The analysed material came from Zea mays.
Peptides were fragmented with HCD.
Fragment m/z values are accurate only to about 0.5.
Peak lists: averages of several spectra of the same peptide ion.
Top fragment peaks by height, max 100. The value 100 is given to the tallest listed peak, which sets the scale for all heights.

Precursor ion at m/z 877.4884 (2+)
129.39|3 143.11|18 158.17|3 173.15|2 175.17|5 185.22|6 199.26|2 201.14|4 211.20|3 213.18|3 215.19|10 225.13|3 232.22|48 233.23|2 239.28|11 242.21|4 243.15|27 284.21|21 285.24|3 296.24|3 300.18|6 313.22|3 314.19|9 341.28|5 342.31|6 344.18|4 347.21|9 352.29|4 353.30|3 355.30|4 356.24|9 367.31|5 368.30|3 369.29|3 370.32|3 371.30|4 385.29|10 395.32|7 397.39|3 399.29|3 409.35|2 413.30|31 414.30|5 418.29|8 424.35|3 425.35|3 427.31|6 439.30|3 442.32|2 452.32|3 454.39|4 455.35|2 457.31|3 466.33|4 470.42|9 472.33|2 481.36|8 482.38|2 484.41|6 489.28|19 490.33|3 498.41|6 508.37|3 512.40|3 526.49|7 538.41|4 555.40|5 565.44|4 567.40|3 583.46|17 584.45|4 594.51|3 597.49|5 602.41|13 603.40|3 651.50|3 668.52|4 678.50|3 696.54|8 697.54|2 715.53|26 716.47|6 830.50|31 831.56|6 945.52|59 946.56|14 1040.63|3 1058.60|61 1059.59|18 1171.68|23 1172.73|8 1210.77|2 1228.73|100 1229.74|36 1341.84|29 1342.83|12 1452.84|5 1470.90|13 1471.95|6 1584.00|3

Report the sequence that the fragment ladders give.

The neutral mass of the precursor (m/z 877.4884, 2+) is 1752.962 Da.

y series, C-terminal end first, starting from the mass of water plus a proton (19.018):
y1 175.17: +156.15 = R
y2 232.22: +57.05 = G
y3 347.21: +114.99 = D
y4 418.29: +71.08 = A
y5 489.28: +70.99 = A
y6 602.41: +113.13 = L/I
y7 715.53: +113.12 = L/I
y8 830.50: +114.97 = D
y9 945.52: +115.02 = D
y10 1058.60: +113.08 = L/I
y11 1171.68: +113.08 = L/I
y12 1228.73: +57.05 = G
y13 1341.84: +113.11 = L/I
y14 1470.90: +129.06 = E
y15 1584.00: +113.10 = L/I
Subtract the last y ion from the whole peptide (MH+): 169.97 = a mass that would fit A + V, or G + L/I

b ions read from the N-terminal end; the starting point is a proton (1.007):
b? 284.21: +283.20 = a mass that would fit P + W
b? 413.30: +129.09 = E
b? 526.49: +113.19 = L/I
b? 583.46: +56.97 = G
b? 696.54: +113.08 = L/I

Result: <169.97>LELGLLDDLLAADGR, incomplete where a mass is shown. L is written for L/I.

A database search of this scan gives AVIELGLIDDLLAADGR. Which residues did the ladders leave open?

Gap 169.97 -> AV (170.106)
The peptide's calculated mass is 1752.962 Da.

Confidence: 99%
Peak labels: 143.11 = a2+, 158.17 = y1-NH3+, 175.17 = y1+, 215.19 = y2-NH3+, 232.22 = y2+, 284.21 = b3+, 347.21 = y3+, 385.29 = a4+, 395.32 = b4-H2O+, 413.30 = b4+, 414.30 = b4+ M+1, 418.29 = y4+, 472.33 = y5-NH3+, 489.28 = y5+, 490.33 = y5+ M+1, 498.41 = a5+, 508.37 = b5-H2O+, 526.49 = b5+, 555.40 = a6+, 565.44 = b6-H2O+, 583.46 = b6+, 602.41 = y6+, 603.40 = y6+ M+1, 668.52 = a7+, 678.50 = b7-H2O+, 696.54 = b7+, 715.53 = y7+, 716.47 = y7+ M+1, 830.50 = y8+, 831.56 = y8+ M+1, 945.52 = y9+, 946.56 = y9+ M+1, 1040.63 = y10-H2O+, 1058.60 = y10+, 1059.59 = y10+ M+1, 1171.68 = y11+, 1172.73 = y11+ M+1, 1210.77 = y12-H2O+, 1228.73 = y12+, 1229.74 = y12+ M+1, 1341.84 = y13+, 1342.83 = y13+ M+1, 1452.84 = y14-H2O+, 1470.90 = y14+, 1471.95 = y14+ M+1, 1584.00 = y15+